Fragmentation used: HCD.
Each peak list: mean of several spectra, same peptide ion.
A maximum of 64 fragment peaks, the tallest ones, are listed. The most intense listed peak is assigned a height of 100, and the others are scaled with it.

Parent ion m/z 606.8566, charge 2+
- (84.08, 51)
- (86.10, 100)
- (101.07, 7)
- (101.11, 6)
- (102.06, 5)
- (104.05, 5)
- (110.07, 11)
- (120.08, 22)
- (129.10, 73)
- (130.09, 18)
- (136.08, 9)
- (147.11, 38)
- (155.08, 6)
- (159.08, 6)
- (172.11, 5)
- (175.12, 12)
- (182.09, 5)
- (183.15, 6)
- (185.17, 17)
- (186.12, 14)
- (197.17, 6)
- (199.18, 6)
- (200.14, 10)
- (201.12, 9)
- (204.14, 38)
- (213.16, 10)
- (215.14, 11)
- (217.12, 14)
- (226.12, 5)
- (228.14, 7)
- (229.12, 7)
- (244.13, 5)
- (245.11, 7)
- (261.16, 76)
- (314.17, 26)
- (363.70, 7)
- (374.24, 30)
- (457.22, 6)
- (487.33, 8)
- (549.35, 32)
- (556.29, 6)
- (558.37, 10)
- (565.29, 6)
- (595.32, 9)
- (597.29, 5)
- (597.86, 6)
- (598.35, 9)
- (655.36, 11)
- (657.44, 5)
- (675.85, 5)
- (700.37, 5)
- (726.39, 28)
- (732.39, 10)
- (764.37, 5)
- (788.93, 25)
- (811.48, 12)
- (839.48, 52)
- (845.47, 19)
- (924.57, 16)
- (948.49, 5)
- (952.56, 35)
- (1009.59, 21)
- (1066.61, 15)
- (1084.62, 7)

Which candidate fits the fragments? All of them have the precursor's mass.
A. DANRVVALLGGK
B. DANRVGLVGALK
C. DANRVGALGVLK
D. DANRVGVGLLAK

Chosen: A (DANRVVALLGGK). Series b and y, matched ions: 17 for A, 9 for B, 6 for C and 6 for D.

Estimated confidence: confident, 99%
Fragment assignments: imm(K-NH3) 84.08 | imm(L/I) 86.10 | imm(K) 101.11 | y1-H2O 129.10 | y1-NH3 130.09 | y1 147.11 | a2 159.08 | y2-H2O 186.12 | y2 204.14 | internal LGG 228.14 | y3-NH3 244.13 | y3 261.16 | b7²⁺ 363.70 | y4 374.24 | b4 457.22 | y5 487.33 | y11²⁺ 549.35 | b5 556.29 | y6 558.37 | prec-H2O²⁺ 597.86 | b6 655.36 | y7 657.44 | b7 726.39 | a8 811.48 | b8 839.48 | a9 924.57 | b9 952.56 | b10 1009.59 | b11 1066.61